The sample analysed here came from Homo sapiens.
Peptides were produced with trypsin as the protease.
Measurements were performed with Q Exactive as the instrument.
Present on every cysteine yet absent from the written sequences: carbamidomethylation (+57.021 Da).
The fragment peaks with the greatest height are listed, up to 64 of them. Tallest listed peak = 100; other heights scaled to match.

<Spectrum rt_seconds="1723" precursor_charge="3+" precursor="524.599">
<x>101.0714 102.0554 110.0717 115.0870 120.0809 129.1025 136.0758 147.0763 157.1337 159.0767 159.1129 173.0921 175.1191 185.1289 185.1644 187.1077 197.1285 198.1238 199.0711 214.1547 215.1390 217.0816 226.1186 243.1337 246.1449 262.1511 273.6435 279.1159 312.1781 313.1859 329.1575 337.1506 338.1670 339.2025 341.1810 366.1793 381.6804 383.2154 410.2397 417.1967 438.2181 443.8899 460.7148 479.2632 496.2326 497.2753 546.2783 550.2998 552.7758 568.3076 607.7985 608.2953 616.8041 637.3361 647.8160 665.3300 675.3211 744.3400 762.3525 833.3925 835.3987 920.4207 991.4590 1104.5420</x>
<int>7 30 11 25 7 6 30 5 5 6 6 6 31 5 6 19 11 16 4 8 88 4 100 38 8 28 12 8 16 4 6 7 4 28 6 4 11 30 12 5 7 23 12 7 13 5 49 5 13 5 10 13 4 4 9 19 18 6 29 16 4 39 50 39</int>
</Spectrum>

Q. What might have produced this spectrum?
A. LEPQIASASEYAHR (secure)

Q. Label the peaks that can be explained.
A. {"226.12": "int PQ", "215.14": "a2", "991.46": "y9", "546.28": "y4", "1104.54": "y10", "920.42": "y8", "243.13": "b2", "175.12": "y1", "102.06": "imm E", "136.08": "imm Y", "383.22": "y3", "762.35": "y6", "339.20": "int PQI", "443.89": "y12+++", "665.33": "y12++", "675.32": "y5", "198.12": "int PQ-CO", "833.39": "y7", "312.18": "y2", "496.23": "y9++", "608.30": "y11-NH3++", "552.78": "y10++", "460.71": "y8++", "273.64": "y4++", "410.24": "int PQIA", "381.68": "y6++", "110.07": "imm H", "607.80": "y11-H2O++", "101.07": "imm Q", "159.08": "int AS", "744.34": "y6-H2O", "329.16": "y5-H2O++", "497.28": "int PQIAS", "185.13": "int IA", "157.13": "int IA-CO", "417.20": "y7++", "568.31": "int PQIASA", "616.80": "y11++", "217.08": "int SE", "199.07": "int SE-H2O", "338.17": "y5++", "313.19": "int QIA"}